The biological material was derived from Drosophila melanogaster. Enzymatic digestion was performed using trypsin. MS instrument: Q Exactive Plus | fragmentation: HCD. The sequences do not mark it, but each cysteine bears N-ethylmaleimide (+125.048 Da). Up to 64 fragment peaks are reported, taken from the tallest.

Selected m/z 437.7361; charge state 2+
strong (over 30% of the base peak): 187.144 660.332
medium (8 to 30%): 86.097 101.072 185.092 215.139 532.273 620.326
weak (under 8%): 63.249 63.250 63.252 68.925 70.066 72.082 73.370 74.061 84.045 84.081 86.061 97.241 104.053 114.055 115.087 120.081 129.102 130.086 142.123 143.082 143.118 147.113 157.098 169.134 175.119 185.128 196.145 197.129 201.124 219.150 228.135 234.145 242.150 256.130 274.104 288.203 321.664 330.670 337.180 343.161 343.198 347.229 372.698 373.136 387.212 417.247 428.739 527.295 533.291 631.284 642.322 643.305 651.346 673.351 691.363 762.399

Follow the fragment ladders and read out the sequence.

The precursor is at m/z 437.7361, its charge is 2+, and its neutral mass is 873.458 Da.

Reading the y ions from the C-terminus, with water plus a proton (19.018) as the start:
y1 175.119: +156.101 = R
y2 288.203: +113.084 = L/I
y3 417.247: +129.044 = E
y4 532.273: +115.026 = D
y5 660.332: +128.059 = Q
Gap between the last y ion and the whole peptide (MH+): 214.13 = a gap (could be L/I + T, in either order)

b ions in order from the N-terminus, measured from a proton (1.007):
b2 215.139: +214.132 = a gap (could be L/I + T, in either order)
b3 343.198: +128.059 = Q

Result: <gap 214.132>QDELR, incomplete where a mass is shown. I and L are not distinguished.

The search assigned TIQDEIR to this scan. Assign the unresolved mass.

- TI: calculated 214.132, observed 214.132
Calculated mass 873.456 Da; observed 873.458 Da.

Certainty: very high, 99%
Labelled peaks: 74.061 is a1+, 84.045 is immonium E-H2O, 86.097 is immonium L/I, 101.072 is immonium Q, 175.119 is y1+, 187.144 is a2+, 197.129 is b2-H2O+, 215.139 is b2+, 242.150 is internal IQ, 288.203 is y2+, 321.664 is y5-H2O++, 330.670 is y5++, 343.198 is b3+, 373.136 is internal QDE, 387.212 is y6++, 417.247 is y3+, 532.273 is y4+, 642.322 is y5-H2O+, 643.305 is y5-NH3+, 660.332 is y5+